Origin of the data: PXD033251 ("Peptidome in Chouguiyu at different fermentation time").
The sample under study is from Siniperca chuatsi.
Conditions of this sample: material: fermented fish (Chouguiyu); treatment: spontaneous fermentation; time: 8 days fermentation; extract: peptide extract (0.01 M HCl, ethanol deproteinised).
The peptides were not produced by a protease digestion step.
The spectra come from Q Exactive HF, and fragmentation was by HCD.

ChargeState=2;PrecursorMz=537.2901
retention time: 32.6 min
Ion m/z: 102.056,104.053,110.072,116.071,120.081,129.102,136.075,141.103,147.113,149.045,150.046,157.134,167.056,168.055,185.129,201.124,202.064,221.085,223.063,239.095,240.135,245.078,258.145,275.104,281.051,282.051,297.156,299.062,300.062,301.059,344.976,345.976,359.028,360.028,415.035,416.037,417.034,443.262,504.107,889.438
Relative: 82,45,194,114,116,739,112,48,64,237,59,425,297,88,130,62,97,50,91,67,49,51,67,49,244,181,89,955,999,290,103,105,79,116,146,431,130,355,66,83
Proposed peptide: AIDSMIPAQK
How sure: good
PTMs: none; Elemental formula: C46H80N12O15S; Monoisotopic mass: 1072.5587 Da; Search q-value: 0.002; From protein: creatine kinase (C7ASM1); Precursor neutral mass: 1072.566 Da; Stretches of unproven order: A1-I2, D3-I6, P7-Q9
Identified fragments:
ion	m/z
y1	147.113
y4	443.262
y8	889.438
b2	185.129
y1-H2O	129.102
y2-NH3	258.145
a2	157.134
imm. M	104.053